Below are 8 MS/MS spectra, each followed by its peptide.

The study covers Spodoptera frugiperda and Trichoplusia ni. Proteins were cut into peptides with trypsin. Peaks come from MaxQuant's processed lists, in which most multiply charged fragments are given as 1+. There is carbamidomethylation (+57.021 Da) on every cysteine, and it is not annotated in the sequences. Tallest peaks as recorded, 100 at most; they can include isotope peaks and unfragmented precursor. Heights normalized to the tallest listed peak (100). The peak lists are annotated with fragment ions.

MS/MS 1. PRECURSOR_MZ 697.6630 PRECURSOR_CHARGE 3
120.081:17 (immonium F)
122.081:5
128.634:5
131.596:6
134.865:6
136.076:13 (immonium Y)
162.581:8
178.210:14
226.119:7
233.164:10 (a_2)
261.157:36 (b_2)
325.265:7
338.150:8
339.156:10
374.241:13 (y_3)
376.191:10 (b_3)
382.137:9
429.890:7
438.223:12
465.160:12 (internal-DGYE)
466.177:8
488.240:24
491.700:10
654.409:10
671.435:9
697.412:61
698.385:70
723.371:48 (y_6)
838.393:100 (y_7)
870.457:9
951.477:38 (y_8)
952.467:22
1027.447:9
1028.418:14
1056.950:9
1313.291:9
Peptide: IFDYGMDANLLDGYEINK, 0.90
Modifications: none
Formula: C94H139N21O31S
Source protein: Uncharacterized protein LOC113498285 (LOC113498285, A0A7E5W162)
Protein positions: 496-513

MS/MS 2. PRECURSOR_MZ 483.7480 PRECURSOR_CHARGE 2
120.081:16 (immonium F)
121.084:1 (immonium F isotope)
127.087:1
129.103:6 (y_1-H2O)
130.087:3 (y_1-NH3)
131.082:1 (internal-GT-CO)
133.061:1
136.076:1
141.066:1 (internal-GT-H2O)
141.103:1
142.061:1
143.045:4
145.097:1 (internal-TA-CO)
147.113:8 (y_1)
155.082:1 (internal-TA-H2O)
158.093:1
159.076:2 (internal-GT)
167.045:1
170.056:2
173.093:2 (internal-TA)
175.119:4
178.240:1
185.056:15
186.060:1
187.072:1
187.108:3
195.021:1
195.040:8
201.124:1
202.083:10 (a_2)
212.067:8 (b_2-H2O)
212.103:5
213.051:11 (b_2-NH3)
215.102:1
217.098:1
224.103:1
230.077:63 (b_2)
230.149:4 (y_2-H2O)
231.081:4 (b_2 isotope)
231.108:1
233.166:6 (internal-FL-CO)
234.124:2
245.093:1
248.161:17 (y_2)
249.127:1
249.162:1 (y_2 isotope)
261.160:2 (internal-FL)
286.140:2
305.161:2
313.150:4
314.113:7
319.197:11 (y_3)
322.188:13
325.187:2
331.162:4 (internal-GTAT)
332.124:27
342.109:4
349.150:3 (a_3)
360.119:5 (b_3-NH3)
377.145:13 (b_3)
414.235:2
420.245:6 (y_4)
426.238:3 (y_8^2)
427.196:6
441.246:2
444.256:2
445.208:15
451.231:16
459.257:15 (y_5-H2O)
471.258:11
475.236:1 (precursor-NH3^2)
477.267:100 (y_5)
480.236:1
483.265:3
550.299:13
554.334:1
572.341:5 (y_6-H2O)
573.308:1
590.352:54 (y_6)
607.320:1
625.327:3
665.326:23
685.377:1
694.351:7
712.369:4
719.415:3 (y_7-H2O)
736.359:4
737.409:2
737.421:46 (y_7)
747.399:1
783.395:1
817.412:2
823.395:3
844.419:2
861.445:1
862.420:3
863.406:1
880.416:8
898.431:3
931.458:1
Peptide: DNFLGTATK, 0.99
Modifications: none
Formula: C42H67N11O15

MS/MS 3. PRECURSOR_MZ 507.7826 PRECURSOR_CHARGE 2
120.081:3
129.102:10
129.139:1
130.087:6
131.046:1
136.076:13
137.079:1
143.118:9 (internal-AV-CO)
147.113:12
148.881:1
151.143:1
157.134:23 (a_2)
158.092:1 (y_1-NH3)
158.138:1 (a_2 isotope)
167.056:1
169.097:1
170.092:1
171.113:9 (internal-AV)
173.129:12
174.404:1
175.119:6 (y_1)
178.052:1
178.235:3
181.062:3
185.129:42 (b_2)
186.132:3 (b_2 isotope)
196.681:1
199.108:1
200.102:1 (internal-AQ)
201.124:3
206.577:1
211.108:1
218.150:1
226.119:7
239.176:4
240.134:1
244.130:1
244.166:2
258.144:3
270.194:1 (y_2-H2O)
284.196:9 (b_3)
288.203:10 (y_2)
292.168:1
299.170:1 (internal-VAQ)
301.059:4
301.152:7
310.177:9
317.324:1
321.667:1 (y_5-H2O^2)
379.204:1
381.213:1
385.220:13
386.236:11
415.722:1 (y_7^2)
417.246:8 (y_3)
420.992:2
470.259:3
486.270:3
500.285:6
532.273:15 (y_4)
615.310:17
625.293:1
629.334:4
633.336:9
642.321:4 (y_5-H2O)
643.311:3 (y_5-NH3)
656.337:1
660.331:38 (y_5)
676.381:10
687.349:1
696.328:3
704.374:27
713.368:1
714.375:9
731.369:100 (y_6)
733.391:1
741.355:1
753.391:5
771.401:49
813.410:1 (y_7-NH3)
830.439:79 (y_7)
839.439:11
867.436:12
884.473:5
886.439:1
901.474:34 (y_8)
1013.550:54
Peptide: LAVAQDEIR, 0.99
Modifications: none
Formula: C43H75N13O15

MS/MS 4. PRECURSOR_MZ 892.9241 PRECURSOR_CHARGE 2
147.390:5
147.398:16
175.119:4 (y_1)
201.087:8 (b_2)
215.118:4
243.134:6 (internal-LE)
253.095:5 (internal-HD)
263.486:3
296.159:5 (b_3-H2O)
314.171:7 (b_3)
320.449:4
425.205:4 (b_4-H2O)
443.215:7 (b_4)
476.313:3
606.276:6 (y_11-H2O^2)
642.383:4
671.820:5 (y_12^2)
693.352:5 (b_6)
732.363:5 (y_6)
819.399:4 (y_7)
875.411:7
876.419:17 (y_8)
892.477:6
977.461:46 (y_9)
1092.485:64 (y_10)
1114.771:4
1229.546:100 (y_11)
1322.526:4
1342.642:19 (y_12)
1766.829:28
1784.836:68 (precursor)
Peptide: EALELHDTGSSINNER, 0.99
Modifications: none
Formula: C72H117N23O30

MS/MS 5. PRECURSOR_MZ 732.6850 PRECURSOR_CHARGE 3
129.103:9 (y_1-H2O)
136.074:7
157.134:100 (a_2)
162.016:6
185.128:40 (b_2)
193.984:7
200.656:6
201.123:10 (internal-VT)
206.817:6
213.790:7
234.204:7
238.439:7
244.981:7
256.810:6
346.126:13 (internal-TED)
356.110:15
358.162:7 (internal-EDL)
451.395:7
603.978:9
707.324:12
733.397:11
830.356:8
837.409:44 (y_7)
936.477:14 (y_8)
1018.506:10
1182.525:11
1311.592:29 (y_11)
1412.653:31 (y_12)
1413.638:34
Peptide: ALEEDLLTEDMVSCDVTKK, 0.90
Modifications: only the fixed ones
Formula: C91H154N22O36S2
Source protein: Phosphorylated adapter RNA export protein (LOC113505222, A0A7E5WS54)
Protein positions: 103-121

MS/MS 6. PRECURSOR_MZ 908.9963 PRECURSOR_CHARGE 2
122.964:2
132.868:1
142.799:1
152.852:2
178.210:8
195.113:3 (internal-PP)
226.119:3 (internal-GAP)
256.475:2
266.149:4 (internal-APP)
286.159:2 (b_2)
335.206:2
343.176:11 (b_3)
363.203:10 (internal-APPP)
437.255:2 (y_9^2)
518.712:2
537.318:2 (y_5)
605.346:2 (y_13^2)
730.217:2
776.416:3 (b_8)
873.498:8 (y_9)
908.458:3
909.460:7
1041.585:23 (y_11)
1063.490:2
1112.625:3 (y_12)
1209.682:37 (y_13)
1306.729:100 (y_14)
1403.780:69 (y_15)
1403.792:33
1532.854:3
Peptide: VWGAPPPAPAPAPAPAPPR, 0.99
Modifications: none
Formula: C87H129N23O20
Source protein: PHD finger protein 12 (LOC113503121, A0A7E5WKU5)
Protein positions: 587-605

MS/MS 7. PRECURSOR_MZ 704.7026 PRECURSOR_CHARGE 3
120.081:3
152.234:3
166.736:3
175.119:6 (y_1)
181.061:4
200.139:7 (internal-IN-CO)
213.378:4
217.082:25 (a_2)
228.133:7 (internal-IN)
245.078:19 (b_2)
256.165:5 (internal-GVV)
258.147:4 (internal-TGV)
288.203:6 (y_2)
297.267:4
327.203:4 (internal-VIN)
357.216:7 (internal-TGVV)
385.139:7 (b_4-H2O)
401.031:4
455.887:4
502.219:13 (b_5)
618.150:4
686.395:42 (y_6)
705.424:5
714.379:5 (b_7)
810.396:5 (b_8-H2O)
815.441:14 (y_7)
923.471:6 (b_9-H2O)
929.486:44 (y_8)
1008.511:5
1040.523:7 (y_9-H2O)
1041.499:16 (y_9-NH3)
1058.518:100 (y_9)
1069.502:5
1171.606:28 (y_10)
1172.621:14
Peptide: DETGVVINIIENEGNNIIR, 0.99
Modifications: none
Formula: C89H150N26O33

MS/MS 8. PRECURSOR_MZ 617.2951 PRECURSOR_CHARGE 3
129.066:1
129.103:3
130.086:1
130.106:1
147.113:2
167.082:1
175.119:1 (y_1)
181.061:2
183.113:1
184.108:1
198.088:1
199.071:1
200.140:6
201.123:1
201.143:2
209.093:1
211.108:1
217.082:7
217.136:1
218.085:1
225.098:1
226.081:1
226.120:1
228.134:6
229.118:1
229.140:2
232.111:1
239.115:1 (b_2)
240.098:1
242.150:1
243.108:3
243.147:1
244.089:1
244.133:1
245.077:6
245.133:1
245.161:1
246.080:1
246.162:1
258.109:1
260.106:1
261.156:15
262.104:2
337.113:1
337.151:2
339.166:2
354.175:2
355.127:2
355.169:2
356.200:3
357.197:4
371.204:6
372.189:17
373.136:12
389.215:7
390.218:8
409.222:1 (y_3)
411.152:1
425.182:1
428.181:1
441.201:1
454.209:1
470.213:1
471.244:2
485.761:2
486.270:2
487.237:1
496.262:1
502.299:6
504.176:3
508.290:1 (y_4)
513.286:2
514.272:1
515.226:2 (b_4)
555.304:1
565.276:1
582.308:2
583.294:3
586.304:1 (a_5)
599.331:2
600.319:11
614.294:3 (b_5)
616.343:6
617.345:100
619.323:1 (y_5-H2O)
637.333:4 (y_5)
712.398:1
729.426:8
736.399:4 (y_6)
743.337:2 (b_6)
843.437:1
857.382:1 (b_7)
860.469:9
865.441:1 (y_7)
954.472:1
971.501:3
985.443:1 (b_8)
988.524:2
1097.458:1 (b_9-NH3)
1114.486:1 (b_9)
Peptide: HTEFVENQEVEVYAR, 0.90
Modifications: none
Formula: C81H120N22O28
Source protein: Fragile X mental retardation syndrome-related protein 1 (LOC113496729, A0A7E5VU29)
Protein positions: 57-71